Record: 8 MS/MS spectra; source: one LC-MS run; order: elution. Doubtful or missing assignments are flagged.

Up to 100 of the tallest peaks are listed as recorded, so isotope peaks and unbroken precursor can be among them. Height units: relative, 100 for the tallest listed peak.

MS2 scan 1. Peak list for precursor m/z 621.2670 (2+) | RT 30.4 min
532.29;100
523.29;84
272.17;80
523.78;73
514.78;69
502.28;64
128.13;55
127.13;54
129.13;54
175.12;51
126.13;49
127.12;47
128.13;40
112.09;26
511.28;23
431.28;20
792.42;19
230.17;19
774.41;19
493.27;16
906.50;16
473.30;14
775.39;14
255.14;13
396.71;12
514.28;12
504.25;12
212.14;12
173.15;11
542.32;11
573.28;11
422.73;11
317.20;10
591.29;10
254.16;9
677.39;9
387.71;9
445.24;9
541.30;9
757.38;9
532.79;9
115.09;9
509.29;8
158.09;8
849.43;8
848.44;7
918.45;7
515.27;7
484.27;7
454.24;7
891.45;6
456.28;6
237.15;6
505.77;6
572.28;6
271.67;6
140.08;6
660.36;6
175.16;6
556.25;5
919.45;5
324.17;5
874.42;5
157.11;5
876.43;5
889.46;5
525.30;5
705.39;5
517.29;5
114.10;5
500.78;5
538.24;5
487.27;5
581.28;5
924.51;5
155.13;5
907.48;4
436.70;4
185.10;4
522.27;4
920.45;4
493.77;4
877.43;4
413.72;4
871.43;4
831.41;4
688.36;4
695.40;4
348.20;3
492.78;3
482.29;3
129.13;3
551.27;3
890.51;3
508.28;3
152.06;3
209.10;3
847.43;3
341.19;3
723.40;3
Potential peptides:
1) (+229.16)-SRS(+79.97)YS(+79.97)PR [98%]
Formula: C43[13C]4H79N14[15N]O20P2
Calculated monoisotopic mass: 1240.5206 Da
Measured neutral mass: 1240.519 Da
Fragment annotation:
* 272.17 = y2
* 128.13 = tag reporter
* 127.13 = tag reporter
* 129.13 = tag reporter
* 175.12 = y1
* 126.13 = tag reporter
* 127.12 = tag reporter
* 128.13 = tag reporter
* 112.09 = Imm-R-NH3
* 230.17 = tag ion
* 473.30 = b2
* 255.14 = y2-NH3
* 504.25 = y4-H3PO4
* 542.32 = b3-H3PO4
* 317.20 = b1
* 254.16 = y2-H2O
* 158.09 = y1-NH3
* 456.28 = b2-NH3
* 572.28 = prec-H3PO4++
* 157.11 = y1-H2O
* 705.39 = b4-H3PO4
* 436.70 = b5-H3PO4++
* 129.13 = tag reporter
* 341.19 = y3-H3PO4

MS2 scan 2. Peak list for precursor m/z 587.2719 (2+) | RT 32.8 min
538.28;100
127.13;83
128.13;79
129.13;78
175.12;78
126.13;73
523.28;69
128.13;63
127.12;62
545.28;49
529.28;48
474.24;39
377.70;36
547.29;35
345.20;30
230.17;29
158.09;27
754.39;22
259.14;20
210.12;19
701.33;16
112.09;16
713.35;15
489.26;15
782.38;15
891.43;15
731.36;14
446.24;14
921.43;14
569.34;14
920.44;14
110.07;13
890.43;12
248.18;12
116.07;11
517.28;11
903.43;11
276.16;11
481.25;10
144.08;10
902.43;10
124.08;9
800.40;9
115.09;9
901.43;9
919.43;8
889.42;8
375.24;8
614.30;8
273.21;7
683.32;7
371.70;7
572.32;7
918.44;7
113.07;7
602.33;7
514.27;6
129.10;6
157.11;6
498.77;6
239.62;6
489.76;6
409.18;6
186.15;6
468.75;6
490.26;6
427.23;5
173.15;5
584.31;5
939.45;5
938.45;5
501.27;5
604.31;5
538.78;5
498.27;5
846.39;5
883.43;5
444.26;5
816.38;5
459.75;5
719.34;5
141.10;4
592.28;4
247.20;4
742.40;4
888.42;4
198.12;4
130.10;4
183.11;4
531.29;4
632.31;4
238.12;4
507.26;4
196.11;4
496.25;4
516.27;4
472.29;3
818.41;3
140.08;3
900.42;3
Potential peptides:
1) (+229.16)-DEASS(+79.97)VTR [95%]
Formula: C41[13C]4H78N12[15N]O21P
Calculated monoisotopic mass: 1172.5277 Da
Protein: Zinc finger CCCH domain-containing protein 18 (ZC3H18, Q86VM9)
Measured neutral mass: 1172.529 Da
Fragment annotation:
* 538.28 = prec-H3PO4++
* 127.13 = tag reporter
* 128.13 = tag reporter
* 129.13 = tag reporter
* 175.12 = y1
* 126.13 = tag reporter
* 128.13 = tag reporter
* 127.12 = tag reporter
* 545.28 = b3
* 474.24 = b2
* 345.20 = b1
* 230.17 = tag ion
* 158.09 = y1-NH3
* 259.14 = y2-NH3
* 701.33 = b5-H3PO4
* 112.09 = Imm-R-NH3
* 731.36 = y7-H3PO4
* 446.24 = a2
* 517.28 = a3
* 276.16 = y2
* 800.40 = b6-H3PO4
* 375.24 = y3
* 614.30 = b4-H2O
* 602.33 = y6-H3PO4
* 157.11 = y1-H2O
* 604.31 = a4
* 538.78 = prec-H3PO4++ 13C
* 444.26 = y4-H3PO4
* 531.29 = y5-H3PO4
* 632.31 = b4

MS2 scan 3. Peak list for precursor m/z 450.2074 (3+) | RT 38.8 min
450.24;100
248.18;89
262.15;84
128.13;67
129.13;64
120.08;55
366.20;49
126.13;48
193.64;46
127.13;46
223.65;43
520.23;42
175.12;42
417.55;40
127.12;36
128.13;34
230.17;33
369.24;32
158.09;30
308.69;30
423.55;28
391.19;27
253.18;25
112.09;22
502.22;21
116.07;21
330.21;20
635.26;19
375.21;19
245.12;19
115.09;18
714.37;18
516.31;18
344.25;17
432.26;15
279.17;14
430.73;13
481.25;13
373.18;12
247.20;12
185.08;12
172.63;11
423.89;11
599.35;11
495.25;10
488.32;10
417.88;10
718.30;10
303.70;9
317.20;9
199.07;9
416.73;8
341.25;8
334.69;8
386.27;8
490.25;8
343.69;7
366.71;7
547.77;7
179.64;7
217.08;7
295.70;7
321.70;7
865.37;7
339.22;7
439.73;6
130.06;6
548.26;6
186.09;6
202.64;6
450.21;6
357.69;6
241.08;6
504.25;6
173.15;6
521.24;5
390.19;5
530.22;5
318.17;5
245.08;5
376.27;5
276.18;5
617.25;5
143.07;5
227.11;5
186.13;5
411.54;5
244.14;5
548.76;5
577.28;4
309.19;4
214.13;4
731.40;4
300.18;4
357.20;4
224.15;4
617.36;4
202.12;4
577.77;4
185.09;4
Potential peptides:
1) (+229.16)-RFT(+79.97)DEESR [99%]
Formula: C50[13C]4H87N15[15N]O22P
Calculated monoisotopic mass: 1347.6023 Da
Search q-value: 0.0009
Protein: Bcl-2-associated transcription factor 1 (BCLAF1, Q9NYF8)
Measured neutral mass: 1347.600 Da
Fragment annotation:
* 262.15 = y2
* 128.13 = tag reporter
* 129.13 = tag reporter
* 120.08 = Imm-F
* 366.20 = b4-H3PO4++
* 126.13 = tag reporter
* 193.64 = b1++
* 127.13 = tag reporter
* 520.23 = y4
* 175.12 = y1
* 417.55 = prec-H3PO4+++
* 127.12 = tag reporter
* 128.13 = tag reporter
* 230.17 = tag ion
* 158.09 = y1-NH3
* 308.69 = b3-H3PO4++
* 391.19 = y3
* 112.09 = Imm-R-NH3
* 502.22 = y4-H2O
* 635.26 = y5
* 245.12 = y2-NH3
* 516.31 = b2-NH3
* 430.73 = b5-H3PO4++
* 373.18 = y3-H2O
* 495.25 = b6-H3PO4++
* 417.88 = prec-H3PO4+++ 13C
* 718.30 = y6-H3PO4
* 199.07 = internal-ES-H2O
* 386.27 = b1
* 366.71 = b4-H3PO4++ 13C
* 217.08 = internal-ES
* 865.37 = y7-H3PO4
* 521.24 = y4 13C
* 245.08 = internal-DE
* 617.25 = y5-H2O
* 244.14 = y2-H2O
* 309.19 = b3-H3PO4++ 13C
* 731.40 = b4-H3PO4

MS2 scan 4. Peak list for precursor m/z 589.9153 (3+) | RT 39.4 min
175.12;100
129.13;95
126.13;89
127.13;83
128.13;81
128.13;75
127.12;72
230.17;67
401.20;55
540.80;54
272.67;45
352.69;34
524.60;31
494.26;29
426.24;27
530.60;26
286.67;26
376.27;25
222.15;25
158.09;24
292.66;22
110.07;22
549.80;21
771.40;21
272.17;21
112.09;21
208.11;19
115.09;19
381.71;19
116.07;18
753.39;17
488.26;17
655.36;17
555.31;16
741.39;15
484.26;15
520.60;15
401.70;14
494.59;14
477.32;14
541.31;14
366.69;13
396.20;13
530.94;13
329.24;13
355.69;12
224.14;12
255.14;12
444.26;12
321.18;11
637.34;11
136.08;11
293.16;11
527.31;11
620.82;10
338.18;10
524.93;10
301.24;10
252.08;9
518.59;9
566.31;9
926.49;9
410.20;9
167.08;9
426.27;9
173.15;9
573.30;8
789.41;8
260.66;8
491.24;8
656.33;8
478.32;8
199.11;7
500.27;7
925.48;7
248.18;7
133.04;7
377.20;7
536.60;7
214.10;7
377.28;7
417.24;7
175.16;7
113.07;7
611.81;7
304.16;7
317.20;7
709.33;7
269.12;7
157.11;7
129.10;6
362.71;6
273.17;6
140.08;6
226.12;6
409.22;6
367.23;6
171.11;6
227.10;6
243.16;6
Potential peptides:
1) (+229.16)-GREC(+57.02)S(+79.97)PTSS(+79.97)LER [35%]
2) (+229.16)-GREC(+57.02)S(+79.97)PT(+79.97)SSLER [30%]
3) (+229.16)-GREC(+57.02)S(+79.97)PTS(+79.97)SLER [30%]
Protein: PHD and RING finger domain-containing protein 1 (PHRF1, Q9P1Y6)
Measured neutral mass: 1766.724 Da
Fragment annotation (best match):
* 175.12 = y1
* 129.13 = tag reporter
* 126.13 = tag reporter
* 127.13 = tag reporter
* 128.13 = tag reporter
* 128.13 = tag reporter
* 127.12 = tag reporter
* 230.17 = tag ion
* 401.20 = b5-H3PO4++
* 286.67 = b3++
* 222.15 = b2++
* 158.09 = y1-NH3
* 771.40 = y7-H3PO4
* 112.09 = Imm-R-NH3
* 401.70 = b5-H3PO4++ 13C
* 366.69 = b4++
* 426.27 = b2-NH3
* 573.30 = y5-H3PO4
* 133.04 = Imm-C(cam)
* 417.24 = y3
* 304.16 = y2
* 157.11 = y1-H2O

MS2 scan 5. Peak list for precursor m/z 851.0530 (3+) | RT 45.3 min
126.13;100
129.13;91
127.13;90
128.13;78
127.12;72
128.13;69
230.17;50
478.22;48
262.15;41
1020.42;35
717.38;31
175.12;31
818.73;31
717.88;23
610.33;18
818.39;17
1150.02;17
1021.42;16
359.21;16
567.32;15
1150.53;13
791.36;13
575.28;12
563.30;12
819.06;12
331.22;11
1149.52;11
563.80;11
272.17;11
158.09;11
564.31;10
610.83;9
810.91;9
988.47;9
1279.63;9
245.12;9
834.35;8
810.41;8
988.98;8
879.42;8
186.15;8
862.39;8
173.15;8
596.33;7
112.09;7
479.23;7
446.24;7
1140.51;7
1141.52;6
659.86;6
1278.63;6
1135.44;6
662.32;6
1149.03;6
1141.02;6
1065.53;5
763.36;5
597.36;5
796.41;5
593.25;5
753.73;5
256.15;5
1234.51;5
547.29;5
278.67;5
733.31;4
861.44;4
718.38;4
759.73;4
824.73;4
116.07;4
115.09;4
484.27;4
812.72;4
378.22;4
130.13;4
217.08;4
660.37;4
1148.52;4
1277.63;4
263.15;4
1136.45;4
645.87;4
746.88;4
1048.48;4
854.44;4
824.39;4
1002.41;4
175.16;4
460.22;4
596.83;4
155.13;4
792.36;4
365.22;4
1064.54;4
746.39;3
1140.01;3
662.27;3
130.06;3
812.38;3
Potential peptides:
1) (+229.16)-ESESEAK(+229.16)VDGETAS(+79.97)DSESR [98%]
Formula: C93[13C]8H166N25[15N]2O47P
Calculated monoisotopic mass: 2550.1376 Da
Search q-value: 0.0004
Protein: Phosphatidate cytidylyltransferase 2 (CDS2, O95674)
Measured neutral mass: 2550.137 Da
Fragment annotation:
* 126.13 = tag reporter
* 129.13 = tag reporter
* 127.13 = tag reporter
* 128.13 = tag reporter
* 127.12 = tag reporter
* 128.13 = tag reporter
* 230.17 = tag ion
* 478.22 = y4
* 262.15 = y2
* 1020.42 = y10-H3PO4
* 717.38 = b9++
* 175.12 = y1
* 818.73 = prec-H3PO4+++ 13C
* 717.88 = b9++ 13C
* 610.33 = b7++
* 818.39 = prec-H3PO4+++
* 1021.42 = y10-H3PO4 13C
* 359.21 = b1
* 791.36 = b5
* 575.28 = b3
* 819.06 = prec-H3PO4+++ 13C2
* 331.22 = a1
* 158.09 = y1-NH3
* 610.83 = b7++ 13C
* 810.91 = b11++ 13C
* 988.47 = b15-H3PO4++
* 245.12 = y2-NH3
* 834.35 = y8-H3PO4
* 810.41 = b11++
* 988.98 = b15-H3PO4++ 13C
* 862.39 = b6
* 112.09 = Imm-R-NH3
* 479.23 = y4 13C
* 446.24 = b2
* 659.86 = b8++
* 1135.44 = y11-H3PO4
* 662.32 = b4
* 763.36 = a5
* 593.25 = y5
* 1234.51 = y12-H3PO4
* 547.29 = a3
* 733.31 = y7-H3PO4
* 718.38 = b9++ 13C2
* 130.13 = tag reporter
* 217.08 = internal-SE
* 660.37 = b8++ 13C
* 263.15 = y2 13C
* 1136.45 = y11-H3PO4 13C
* 460.22 = y4-H2O
* 792.36 = b5 13C
* 662.27 = y6-H3PO4

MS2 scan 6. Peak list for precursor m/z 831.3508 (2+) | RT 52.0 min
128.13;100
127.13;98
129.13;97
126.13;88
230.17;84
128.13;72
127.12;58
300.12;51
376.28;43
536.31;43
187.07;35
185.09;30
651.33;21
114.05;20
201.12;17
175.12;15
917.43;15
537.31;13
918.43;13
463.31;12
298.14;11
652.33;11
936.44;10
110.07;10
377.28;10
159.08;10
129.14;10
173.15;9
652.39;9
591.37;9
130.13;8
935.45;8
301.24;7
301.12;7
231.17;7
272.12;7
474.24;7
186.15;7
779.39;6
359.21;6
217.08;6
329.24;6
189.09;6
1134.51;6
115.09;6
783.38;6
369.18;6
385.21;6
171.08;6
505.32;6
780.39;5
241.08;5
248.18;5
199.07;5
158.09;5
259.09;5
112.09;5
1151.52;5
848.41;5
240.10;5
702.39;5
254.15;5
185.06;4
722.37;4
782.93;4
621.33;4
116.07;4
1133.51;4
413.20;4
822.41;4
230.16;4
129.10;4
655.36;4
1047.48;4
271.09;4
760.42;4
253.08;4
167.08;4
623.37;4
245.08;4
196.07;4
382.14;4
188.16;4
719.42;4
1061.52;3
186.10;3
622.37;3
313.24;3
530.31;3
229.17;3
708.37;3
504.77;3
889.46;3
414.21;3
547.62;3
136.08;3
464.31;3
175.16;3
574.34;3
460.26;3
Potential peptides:
1) (+42.01)-AADISESS(+79.97)GADC(+57.02)K(+229.16) [70%]
2) (+42.01)-AADISES(+79.97)SGADC(+57.02)K(+229.16) [25%]
Protein: Density-regulated protein (DENR, O43583)
Measured neutral mass: 1660.687 Da
Fragment annotation (best match):
* 128.13 = tag reporter
* 127.13 = tag reporter
* 129.13 = tag reporter
* 126.13 = tag reporter
* 230.17 = tag ion
* 128.13 = tag reporter
* 127.12 = tag reporter
* 300.12 = b3
* 376.28 = y1
* 536.31 = y2
* 185.09 = b2
* 651.33 = y3
* 114.05 = b1
* 537.31 = y2 13C
* 652.33 = y3 13C
* 377.28 = y1 13C
* 129.14 = tag reporter
* 130.13 = tag reporter
* 935.45 = y7-H3PO4
* 301.12 = b3 13C
* 231.17 = tag ion 13C
* 272.12 = a3
* 779.39 = y5
* 385.21 = a4
* 780.39 = y5 13C
* 1151.52 = y9-H3PO4
* 848.41 = y6-H3PO4
* 722.37 = y4
* 413.20 = b4
* 167.08 = b2-H2O
* 186.10 = b2 13C

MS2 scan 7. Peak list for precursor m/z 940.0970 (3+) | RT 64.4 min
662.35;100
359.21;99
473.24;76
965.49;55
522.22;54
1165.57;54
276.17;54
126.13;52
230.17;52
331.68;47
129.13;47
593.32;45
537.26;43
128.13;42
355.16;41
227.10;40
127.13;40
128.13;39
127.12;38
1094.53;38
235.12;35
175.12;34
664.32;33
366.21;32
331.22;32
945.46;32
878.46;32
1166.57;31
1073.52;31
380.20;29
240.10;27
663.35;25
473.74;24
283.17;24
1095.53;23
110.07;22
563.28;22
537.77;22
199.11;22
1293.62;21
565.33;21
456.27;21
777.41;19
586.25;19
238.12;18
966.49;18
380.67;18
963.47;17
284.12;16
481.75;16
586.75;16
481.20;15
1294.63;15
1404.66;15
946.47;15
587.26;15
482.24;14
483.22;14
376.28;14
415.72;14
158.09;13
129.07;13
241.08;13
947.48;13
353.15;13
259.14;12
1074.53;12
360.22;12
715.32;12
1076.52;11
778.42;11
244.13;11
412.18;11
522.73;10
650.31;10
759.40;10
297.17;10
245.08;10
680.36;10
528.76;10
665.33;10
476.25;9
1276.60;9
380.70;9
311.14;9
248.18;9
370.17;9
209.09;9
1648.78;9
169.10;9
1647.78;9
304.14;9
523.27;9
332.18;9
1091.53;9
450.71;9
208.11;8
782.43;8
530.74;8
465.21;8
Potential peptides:
1) (+229.16)-EPHS(+79.97)PADQPEQQAESTLTSAETR [99%]
Formula: C110[13C]4H182N32[15N]O48P
Calculated monoisotopic mass: 2817.2657 Da
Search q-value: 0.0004
Protein: Zinc finger protein 106 (ZNF106, Q9H2Y7)
Measured neutral mass: 2817.269 Da
Fragment annotation:
* 662.35 = b4-H3PO4
* 359.21 = b1
* 473.24 = b7-H3PO4++
* 965.49 = y9
* 522.22 = b7++
* 1165.57 = y11
* 276.17 = y2
* 126.13 = tag reporter
* 230.17 = tag ion
* 331.68 = b4-H3PO4++
* 129.13 = tag reporter
* 593.32 = b3
* 537.26 = b8-H3PO4++
* 128.13 = tag reporter
* 355.16 = internal-QPE
* 227.10 = internal-PE
* 127.13 = tag reporter
* 128.13 = tag reporter
* 127.12 = tag reporter
* 1094.53 = y10
* 235.12 = internal-PH
* 175.12 = y1
* 664.32 = y6
* 331.22 = a1
* 945.46 = b7-H3PO4
* 878.46 = y8
* 1166.57 = y11 13C
* 1073.52 = b8-H3PO4
* 380.20 = b5-H3PO4++
* 663.35 = b4-H3PO4 13C
* 473.74 = b7-H3PO4++ 13C
* 1095.53 = y10 13C
* 110.07 = Imm-H
* 563.28 = y5
* 537.77 = b8-H3PO4++ 13C
* 199.11 = internal-PE-CO
* 1293.62 = y12
* 565.33 = a3
* 456.27 = b2
* 777.41 = y7
* 586.25 = b8++
* 966.49 = y9 13C
* 380.67 = b4++
* 284.12 = internal-PAD
* 586.75 = b8++ 13C
* 1294.63 = y12 13C
* 1404.66 = y13-NH3
* 946.47 = b7-H3PO4 13C
* 587.26 = b8++ 13C2
* 483.22 = internal-QPEQ
* 415.72 = b6-H3PO4++
* 158.09 = y1-NH3
* 947.48 = b7-H3PO4 13C2
* 259.14 = y2-NH3
* 1074.53 = b8-H3PO4 13C
* 360.22 = b1 13C
* 1076.52 = y10-H2O
* 778.42 = y7 13C
* 412.18 = internal-PADQ
* 522.73 = b7++ 13C
* 650.31 = b10-H3PO4++
* 759.40 = b5-H3PO4
* 297.17 = b3++
* 665.33 = y6 13C
* 476.25 = y4
* 1276.60 = y12-NH3
* 380.70 = b5-H3PO4++ 13C
* 209.09 = internal-PE-H2O
* 1648.78 = y15 13C
* 169.10 = internal-PA
* 1647.78 = y15
* 332.18 = b4-H3PO4++ 13C

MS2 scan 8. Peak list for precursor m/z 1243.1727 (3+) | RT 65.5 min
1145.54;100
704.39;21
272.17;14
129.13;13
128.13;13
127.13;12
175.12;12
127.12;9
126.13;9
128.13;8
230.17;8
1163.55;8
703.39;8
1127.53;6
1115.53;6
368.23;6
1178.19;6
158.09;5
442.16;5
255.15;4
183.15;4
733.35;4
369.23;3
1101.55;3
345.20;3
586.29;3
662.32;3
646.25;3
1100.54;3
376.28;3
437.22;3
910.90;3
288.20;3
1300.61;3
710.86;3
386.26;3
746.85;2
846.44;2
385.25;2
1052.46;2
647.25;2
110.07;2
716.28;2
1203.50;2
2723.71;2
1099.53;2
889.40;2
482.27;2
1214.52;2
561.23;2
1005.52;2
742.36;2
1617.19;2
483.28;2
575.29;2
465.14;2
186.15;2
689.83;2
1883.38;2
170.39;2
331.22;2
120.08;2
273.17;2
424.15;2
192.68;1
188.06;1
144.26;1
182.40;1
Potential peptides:
1) (+229.16)-ESESALMEDRDES(+79.97)EVS(+79.97)DEGGSPISSEGQEPR [65%]
2) (+229.16)-ESESALMEDRDESEVS(+79.97)DEGGS(+79.97)PISSEGQEPR [15%]
3) (+229.16)-ESESALMEDRDES(+79.97)EVSDEGGS(+79.97)PISSEGQEPR [10%]
Protein: Cyclin-G-associated kinase (GAK, O14976)
Measured neutral mass: 3726.496 Da
Fragment annotation (best match):
* 272.17 = y2
* 129.13 = tag reporter
* 128.13 = tag reporter
* 127.13 = tag reporter
* 175.12 = y1
* 127.12 = tag reporter
* 126.13 = tag reporter
* 128.13 = tag reporter
* 230.17 = tag ion
* 158.09 = y1-NH3
* 255.15 = y2-NH3
* 733.35 = b5
* 1101.55 = y10 13C2
* 586.29 = y5
* 662.32 = b4
* 1100.54 = y10 13C
* 1300.61 = y13
* 746.85 = b11++
* 846.44 = b6
* 1099.53 = y10
* 889.40 = y8
* 575.29 = b3
* 331.22 = a1
* 273.17 = y2 13C

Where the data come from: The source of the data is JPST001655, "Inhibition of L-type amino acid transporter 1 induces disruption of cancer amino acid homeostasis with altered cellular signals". Taxonomy: Homo sapiens. Experimental condition: material: biliary tract cancer cells; strain: KKU-100; time: 15 min; extract: Fe(III)-IMAC phosphopeptide enrichment. Protease: trypsin. Spectrometer: Q Exactive.